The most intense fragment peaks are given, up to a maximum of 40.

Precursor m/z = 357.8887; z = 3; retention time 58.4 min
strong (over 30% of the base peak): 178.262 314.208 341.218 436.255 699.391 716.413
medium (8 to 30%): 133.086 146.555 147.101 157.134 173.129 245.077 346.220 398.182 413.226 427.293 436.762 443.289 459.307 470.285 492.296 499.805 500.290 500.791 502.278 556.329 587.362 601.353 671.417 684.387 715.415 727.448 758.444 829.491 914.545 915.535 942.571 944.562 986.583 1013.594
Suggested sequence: ATRLQELLK
Chance of being right: 99%
PTMs: none
Precursor error: -0.5 ppm
Bonds covered: 6 of 8
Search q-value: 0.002
Organism: Homo sapiens
Peak identities: z6 (727.45), b6 (699.39), c3 (346.22), c4 (459.31), c5 (587.36), c6 (716.41), c7 (829.49), c8 (942.57), y8-NH3^2 (492.30)

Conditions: The sample was prepared from Homo sapiens. Sample conditions: clinical group: acute myeloid leukemia; extract: HLA-bound peptides (immunoprecipitation). The experiment did not involve protease digestion of the sample. Fragmentation technique: EThcD.